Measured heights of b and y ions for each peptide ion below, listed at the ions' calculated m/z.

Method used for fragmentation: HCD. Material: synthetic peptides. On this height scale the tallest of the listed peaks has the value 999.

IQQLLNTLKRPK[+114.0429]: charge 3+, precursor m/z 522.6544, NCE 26
242.150 [200] = b2,
358.208 [20] = y2,
370.208 [30] = b3,
485.793 [20] = y7 2+,
514.310 [10] = y3,
542.335 [80] = y8 2+,
598.877 [150] = y9 2+,
642.405 [20] = y4,
662.907 [999] = y10 2+,
726.936 [270] = y11 2+,
970.579 [10] = y7

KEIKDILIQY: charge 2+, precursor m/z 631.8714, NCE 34
182.081 [999] = y1,
258.145 [182] = b2,
310.140 [818] = y2,
364.221 [204] = b6 2+,
371.229 [568] = b3,
420.763 [273] = b7 2+,
423.224 [68] = y3,
477.305 [114] = b8 2+,
499.324 [227] = b4,
541.334 [45] = b9 2+,
614.351 [159] = b5,
727.435 [386] = b6,
840.519 [840] = b7,
953.603 [590] = b8,
1081.662 [68] = b9

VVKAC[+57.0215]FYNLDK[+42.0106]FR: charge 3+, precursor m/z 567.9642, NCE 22
175.119 [30] = y1,
199.144 [190] = b2,
246.650 [20] = y3 2+,
304.164 [40] = y4 2+,
322.187 [130] = y2,
353.191 [70] = b6 2+,
360.706 [140] = y5 2+,
417.727 [140] = y6 2+,
434.723 [140] = b7 2+,
491.744 [240] = b8 2+,
492.293 [220] = y3,
499.259 [70] = y7 2+,
548.286 [170] = b9 2+,
558.307 [100] = b5,
607.320 [999] = y4,
652.808 [20] = y9 2+,
688.327 [20] = y10 2+,
705.375 [280] = b6,
720.404 [450] = y5,
752.374 [699] = y11 2+,
801.909 [160] = y12 2+,
834.447 [460] = y6,
868.439 [150] = b7,
982.482 [240] = b8,
997.510 [50] = y7

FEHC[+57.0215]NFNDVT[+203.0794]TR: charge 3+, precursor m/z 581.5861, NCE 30
175.119 [230] = y1,
276.167 [490] = y2,
414.177 [999] = b3,
532.698 [230] = b8 2+,
574.208 [280] = b4,
580.294 [879] = y3,
679.362 [240] = y4,
688.251 [260] = b5,
794.389 [310] = y5,
1064.389 [210] = b8

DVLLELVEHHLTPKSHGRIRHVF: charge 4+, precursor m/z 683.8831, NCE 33
166.086 [351] = y1,
215.103 [999] = b2,
265.155 [55] = y2,
328.187 [472] = b3,
370.209 [33] = y9 3+,
402.214 [55] = y3,
441.271 [44] = b4,
542.307 [33] = b14 3+,
554.810 [22] = y9 2+,
562.322 [110] = y14 3+,
608.008 [307] = y15 3+,
651.022 [110] = y16 3+,
667.384 [307] = y11 2+,
683.397 [77] = b6,
684.045 [538] = y17 3+,
717.907 [329] = y12 2+,
721.740 [428] = y18 3+,
764.754 [648] = y19 3+,
774.450 [505] = y13 2+,
802.449 [790] = y20 3+,
840.143 [450] = y21 3+,
842.979 [637] = y14 2+,
911.508 [296] = b8,
976.030 [198] = y16 2+,
1025.564 [88] = y17 2+,
1082.106 [44] = y18 2+,
1146.627 [55] = y19 2+

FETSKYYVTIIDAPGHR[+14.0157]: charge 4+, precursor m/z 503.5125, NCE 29
189.135 [90] = y1,
240.638 [659] = y4 2+,
276.156 [260] = y5 2+,
277.118 [290] = b2,
326.194 [50] = y2,
333.670 [70] = y6 2+,
378.166 [20] = b3,
383.215 [220] = y3,
390.212 [300] = y7 2+,
446.754 [80] = y8 2+,
480.268 [999] = y4,
497.277 [120] = y9 2+,
509.748 [10] = b8 2+,
546.812 [20] = y10 2+,
551.305 [380] = y5,
560.271 [60] = b9 2+,
578.977 [20] = y15 3+,
593.293 [40] = b5,
608.305 [20] = b16 3+,
666.332 [789] = y6,
756.356 [90] = b6,
779.416 [450] = y7,
843.425 [130] = b15 2+,
892.500 [60] = y8,
919.420 [160] = b7,
993.548 [30] = y9,
1018.488 [90] = b8,
1119.536 [130] = b9,
1232.620 [20] = b10